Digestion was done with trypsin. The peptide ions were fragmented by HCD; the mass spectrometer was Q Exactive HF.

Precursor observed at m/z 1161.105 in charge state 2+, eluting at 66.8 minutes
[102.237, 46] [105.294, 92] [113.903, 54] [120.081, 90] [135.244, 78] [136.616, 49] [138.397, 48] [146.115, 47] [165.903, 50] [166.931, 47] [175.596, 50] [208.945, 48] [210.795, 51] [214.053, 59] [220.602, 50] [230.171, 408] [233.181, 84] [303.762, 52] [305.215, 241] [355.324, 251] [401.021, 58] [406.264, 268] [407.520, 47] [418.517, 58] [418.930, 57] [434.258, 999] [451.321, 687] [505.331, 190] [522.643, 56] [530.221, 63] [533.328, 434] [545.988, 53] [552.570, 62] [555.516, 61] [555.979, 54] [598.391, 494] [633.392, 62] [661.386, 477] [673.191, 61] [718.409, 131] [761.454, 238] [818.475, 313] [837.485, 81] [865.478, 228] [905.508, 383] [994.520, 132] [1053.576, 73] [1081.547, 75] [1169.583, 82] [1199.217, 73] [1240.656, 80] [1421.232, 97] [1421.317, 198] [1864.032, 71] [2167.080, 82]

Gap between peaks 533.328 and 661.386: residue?
A gap of 128.058 fits glutamine (Q), residue mass 128.059.

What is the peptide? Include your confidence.
[TMTpro]-EVQGFESSTFSGYFK[TMTpro] [99%]

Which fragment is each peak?
451.321: y1
598.391: y2
761.454: y3
818.475: y4
905.508: y5
1240.656: y8
434.258: b1
533.328: b2
661.386: b3
718.409: b4
865.478: b5
994.520: b6
1081.547: b7
406.264: a1
505.331: a2
633.392: a3
837.485: a5
120.081: Imm-F
305.215: intact tag